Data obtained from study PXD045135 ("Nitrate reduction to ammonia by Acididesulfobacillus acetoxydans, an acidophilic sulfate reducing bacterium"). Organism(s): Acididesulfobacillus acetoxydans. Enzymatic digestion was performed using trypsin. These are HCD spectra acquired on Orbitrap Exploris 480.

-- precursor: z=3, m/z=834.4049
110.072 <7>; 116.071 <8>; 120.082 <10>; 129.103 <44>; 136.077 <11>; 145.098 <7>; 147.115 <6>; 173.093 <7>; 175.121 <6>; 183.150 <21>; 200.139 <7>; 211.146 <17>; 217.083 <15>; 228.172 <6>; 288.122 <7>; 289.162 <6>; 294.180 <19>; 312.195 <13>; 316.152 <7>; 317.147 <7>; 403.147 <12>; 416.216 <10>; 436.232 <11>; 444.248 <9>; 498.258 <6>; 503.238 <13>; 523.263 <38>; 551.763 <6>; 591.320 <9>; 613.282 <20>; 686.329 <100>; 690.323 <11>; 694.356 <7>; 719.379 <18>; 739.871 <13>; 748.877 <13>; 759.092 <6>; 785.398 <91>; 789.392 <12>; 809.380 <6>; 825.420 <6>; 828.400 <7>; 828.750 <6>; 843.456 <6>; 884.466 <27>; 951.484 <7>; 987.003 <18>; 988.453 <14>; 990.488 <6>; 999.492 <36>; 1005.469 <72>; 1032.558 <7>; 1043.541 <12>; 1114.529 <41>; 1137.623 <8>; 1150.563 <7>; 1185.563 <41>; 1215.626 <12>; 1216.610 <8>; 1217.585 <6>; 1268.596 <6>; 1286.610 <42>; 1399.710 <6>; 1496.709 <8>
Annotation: y1 +R (175.121), y2 +N (289.162), y3 +F (436.232), y4 +S (523.263), y5 +Y (686.329), y6 +V (785.398), y7 +V (884.466), y8 +D (999.492), y9 +D (1114.529), y10 +A (1185.563), y11 +T (1286.610), y12 +L (1399.710), y13(2+) +P (748.877), b2 +TD (217.083), b3 +V (316.152), b4 +K (444.248), b5 +F (591.320), b6 +Q (719.379), b9 +NGD (1005.469), b9(2+) (503.238), b10(2+) +P (551.763), b11 +L (1215.626), b13(2+) +TA (694.356), b15(2+) +DD (809.380), y11-H2O (1268.596), y13-H2O(2+) (739.871), b9-NH3 (988.453), precursor-H2O(3+) (828.400), int TA-CO (145.098), int TA (173.093), int PL-CO (183.150), int PL (211.146), int VK (228.172), int TAD (288.122), int PLT (312.195), int TADD (403.147), int PLTAD (498.258), int PLTADD (613.282), F immonium (120.082), Y immonium (136.077)
Best candidate: TDVKFQNGDPLTADDVVYSFNR
ID confidence: near certain, 99%
Chemical formula: C110H165N29O38; Calculated monoisotopic mass: 2500.1870 Da; Matched intensity: 77%; Bonds covered: 18 of 21; Species: Acididesulfobacillus acetoxydans; Residues the ladder does not order: T1-D2, N7-D9